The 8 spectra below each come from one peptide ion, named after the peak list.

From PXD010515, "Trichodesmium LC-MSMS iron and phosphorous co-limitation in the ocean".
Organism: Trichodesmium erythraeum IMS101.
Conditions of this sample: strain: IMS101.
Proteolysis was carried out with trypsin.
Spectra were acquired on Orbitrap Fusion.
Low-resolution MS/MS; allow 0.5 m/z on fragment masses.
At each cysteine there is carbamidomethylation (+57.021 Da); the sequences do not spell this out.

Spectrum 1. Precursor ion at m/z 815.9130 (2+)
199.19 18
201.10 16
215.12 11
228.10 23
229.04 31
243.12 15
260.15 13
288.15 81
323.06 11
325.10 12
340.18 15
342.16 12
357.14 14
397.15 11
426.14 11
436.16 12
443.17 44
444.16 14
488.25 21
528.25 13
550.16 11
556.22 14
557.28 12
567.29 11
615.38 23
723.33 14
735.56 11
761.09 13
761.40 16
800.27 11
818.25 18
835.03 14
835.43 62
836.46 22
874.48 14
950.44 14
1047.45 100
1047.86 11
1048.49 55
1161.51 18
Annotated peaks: 228.10 is b2, 288.15 is y2, 325.10 is b3-NH3, 342.16 is b3, 556.22 is a5, 567.29 is b5-NH3, 615.38 is y5, 761.40 is y6-NH3, 835.43 is y7, 836.46 is y7 isotope, 950.44 is y8, 1047.45 is y9, 1161.51 is y10
Candidate: LNNQNPDGYVLDLR, probability 0.99
Bonds covered: 8 of 13
Neutral mass: 1629.811 Da

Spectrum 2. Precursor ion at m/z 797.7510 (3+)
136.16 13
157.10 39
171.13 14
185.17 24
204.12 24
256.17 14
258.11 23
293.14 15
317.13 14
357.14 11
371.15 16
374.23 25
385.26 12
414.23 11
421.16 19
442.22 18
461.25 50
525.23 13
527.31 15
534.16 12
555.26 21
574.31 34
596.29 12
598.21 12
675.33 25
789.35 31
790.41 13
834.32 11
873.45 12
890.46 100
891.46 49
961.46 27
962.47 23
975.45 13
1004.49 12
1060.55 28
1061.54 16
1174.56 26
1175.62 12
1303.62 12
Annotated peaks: 136.16 is Y immonium, 157.10 is a2, 185.17 is b2, 204.12 is y2, 256.17 is b3, 317.13 is y3, 357.14 is y4-NH3 or a4, 374.23 is y4, 385.26 is b4, 414.23 is a5, 442.22 is b5, 461.25 is y5, 527.31 is a6, 555.26 is b6, 574.31 is y6, 675.33 is y7, 789.35 is y8, 790.41 is y8 isotope, 873.45 is y9-NH3, 890.46 is y9, 891.46 is y9 isotope, 975.45 is b9 or y18++, 1004.49 is y19++, 1060.55 is y11, 1061.54 is y11 isotope, 1174.56 is y12, 1175.62 is y12 isotope, 1303.62 is y13
Candidate: AIAEGIYEQLENGITNTLSGLGK, probability 0.99
Bonds covered: 16 of 22
Neutral mass: 2390.231 Da

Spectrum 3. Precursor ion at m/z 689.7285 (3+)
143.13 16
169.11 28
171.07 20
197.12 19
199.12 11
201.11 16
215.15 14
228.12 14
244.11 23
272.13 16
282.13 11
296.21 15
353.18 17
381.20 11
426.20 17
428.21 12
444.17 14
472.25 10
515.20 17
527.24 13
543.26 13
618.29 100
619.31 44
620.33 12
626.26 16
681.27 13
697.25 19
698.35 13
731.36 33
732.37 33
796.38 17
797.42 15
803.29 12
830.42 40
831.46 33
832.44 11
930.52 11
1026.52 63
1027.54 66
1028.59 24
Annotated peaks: 143.13 is a2, 171.07 is b2, 201.11 is y2-NH3, 244.11 is a3, 272.13 is b3, 353.18 is b4-H2O, 618.29 is y6, 697.25 is b7-H2O, 731.36 is y7, 796.38 is b8-H2O, 830.42 is y8, 1026.52 is y10
Candidate: AVTVQDTVVQPVVLPTTTAK, probability 0.90
Bonds covered: 6 of 19
Neutral mass: 2066.164 Da

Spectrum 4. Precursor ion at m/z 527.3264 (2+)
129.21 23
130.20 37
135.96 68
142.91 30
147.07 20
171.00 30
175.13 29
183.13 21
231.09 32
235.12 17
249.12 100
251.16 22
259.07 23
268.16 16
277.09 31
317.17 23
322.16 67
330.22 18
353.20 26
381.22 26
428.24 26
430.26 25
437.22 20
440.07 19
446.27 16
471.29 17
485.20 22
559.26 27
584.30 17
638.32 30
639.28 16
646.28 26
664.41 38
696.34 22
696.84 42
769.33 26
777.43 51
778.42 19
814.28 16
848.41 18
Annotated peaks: 147.07 is y1, 249.12 is a2, 259.07 is b2-H2O, 277.09 is b2, 317.17 is y3, 430.26 is y4, 664.41 is y6, 777.43 is y7, 778.42 is y7 isotope
Candidate: YILHPLGLK, probability 0.99
Bonds covered: 5 of 8
Neutral mass: 1052.638 Da

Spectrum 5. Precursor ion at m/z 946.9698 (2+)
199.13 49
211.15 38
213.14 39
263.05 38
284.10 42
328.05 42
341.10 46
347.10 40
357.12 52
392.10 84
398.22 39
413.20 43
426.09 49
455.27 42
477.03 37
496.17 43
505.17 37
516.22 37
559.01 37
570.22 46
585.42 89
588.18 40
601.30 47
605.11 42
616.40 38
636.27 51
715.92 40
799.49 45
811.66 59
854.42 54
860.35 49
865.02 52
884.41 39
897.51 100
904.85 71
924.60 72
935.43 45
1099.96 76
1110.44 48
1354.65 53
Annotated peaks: 263.05 is b2, 284.10 is y2, 392.10 is b3, 413.20 is y3, 505.17 is b4, 799.49 is y7
Candidate: DM[Oxidation]EIITYVLEGSLEHK, probability 0.90
Bonds covered: 6 of 15
Neutral mass: 1891.925 Da

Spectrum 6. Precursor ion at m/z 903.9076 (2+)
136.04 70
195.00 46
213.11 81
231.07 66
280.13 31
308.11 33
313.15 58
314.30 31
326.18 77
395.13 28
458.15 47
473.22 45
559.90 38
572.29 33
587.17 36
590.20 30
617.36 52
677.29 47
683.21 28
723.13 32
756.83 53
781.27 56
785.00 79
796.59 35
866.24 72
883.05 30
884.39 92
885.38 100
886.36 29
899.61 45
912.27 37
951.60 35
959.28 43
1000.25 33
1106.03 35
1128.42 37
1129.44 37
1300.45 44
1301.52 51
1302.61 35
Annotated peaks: 136.04 is Y immonium, 213.11 is b2-H2O, 231.07 is b2, 326.18 is b3-H2O, 473.22 is y3, 572.29 is y4, 683.21 is y5-NH3, 884.39 is y7, 1128.42 is y9, 1300.45 is y11
Candidate: ETLYGDEDPSQVYYK, probability 0.90
Bonds covered: 6 of 14
Neutral mass: 1805.801 Da

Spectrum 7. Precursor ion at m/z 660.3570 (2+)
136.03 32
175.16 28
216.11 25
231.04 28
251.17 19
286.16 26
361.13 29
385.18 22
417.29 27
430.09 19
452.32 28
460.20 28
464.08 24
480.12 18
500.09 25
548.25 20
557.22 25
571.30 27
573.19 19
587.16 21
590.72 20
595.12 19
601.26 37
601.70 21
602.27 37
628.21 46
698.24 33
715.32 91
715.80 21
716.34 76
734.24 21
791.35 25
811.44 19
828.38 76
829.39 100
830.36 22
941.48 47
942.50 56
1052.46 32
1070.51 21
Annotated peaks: 175.16 is y1, 251.17 is b2, 286.16 is y2-NH3, 361.13 is b3-H2O, 601.26 is y5, 715.32 is y6, 811.44 is y7-NH3, 828.38 is y7, 941.48 is y8
Candidate: YSQILNGQIQR, probability 0.99
Bonds covered: 6 of 10
Neutral mass: 1318.699 Da

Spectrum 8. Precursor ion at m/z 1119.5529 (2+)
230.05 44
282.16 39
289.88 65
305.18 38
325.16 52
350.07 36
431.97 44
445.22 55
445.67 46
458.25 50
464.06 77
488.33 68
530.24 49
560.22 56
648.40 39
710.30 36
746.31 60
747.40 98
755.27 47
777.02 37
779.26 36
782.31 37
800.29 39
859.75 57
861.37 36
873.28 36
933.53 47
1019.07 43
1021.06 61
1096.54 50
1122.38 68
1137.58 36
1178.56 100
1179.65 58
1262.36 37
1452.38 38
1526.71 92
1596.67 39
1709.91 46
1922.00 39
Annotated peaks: 289.88 is a2, 431.97 is b3, 560.22 is y5, 746.31 is y7, 861.37 is y8, 1178.56 is y11, 1179.65 is y11 isotope, 1596.67 is y15, 1709.91 is y16
Candidate: MWNPIAYALGFIDADNISAR, probability 0.90
Bonds covered: 7 of 19
Neutral mass: 2237.091 Da